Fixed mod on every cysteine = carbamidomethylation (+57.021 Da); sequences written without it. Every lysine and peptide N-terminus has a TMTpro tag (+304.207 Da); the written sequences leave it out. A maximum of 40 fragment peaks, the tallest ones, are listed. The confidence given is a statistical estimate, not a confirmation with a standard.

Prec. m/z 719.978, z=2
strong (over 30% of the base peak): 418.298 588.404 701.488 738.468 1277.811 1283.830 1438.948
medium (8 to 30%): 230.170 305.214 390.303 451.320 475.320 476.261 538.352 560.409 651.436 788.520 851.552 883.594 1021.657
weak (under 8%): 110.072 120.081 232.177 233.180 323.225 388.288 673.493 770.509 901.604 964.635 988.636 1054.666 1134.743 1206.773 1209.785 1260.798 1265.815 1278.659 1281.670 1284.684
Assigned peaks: tag ion = 305.214, a(1)+ = 390.303, b(1)+ = 418.298, y(1)+ = 451.320, b(2)+ = 475.320, y(2)+ = 538.352, a(3)+ = 560.409, b(3)+ = 588.404, y(3)+ = 651.436, a(4)+ = 673.493, b(4)+ = 701.488, y(4)+ = 738.468, b(5)-H2O+ = 770.509, b(5)+ = 788.520, y(5)+ = 851.552, b(6)-H2O+ = 883.594, b(6)+ = 901.604, y(6)+ = 964.635, b(7)+ = 988.636, y(7)+ = 1021.657, p+ = 1438.948
Assignment: IGLISLSK
Chance of being right: 0.99
Runners-up: n/a
Mods: only the fixed ones | Share of listed intensity explained: 66% | Bond coverage: 7 of 7 | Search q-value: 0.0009 | Protein's organism: Python bivittatus | Residues the ladder does not order: none

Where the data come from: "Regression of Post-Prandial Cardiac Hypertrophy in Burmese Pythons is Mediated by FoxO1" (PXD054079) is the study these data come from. The sample comes from Python bivittatus. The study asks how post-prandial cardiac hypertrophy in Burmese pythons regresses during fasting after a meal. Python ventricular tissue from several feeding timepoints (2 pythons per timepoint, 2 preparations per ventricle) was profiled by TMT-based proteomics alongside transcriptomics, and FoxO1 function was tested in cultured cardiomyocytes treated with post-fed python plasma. Sample conditions: material: heart ventricle tissue; mixed: pooled feeding timepoints (TMT multiplex). Proteins were proteolysed with trypsin. The experiment used Q Exactive HF-X as its mass spectrometer. The peak lists were processed by MaxQuant, which moves fragments of known charge to their 1+ m/z.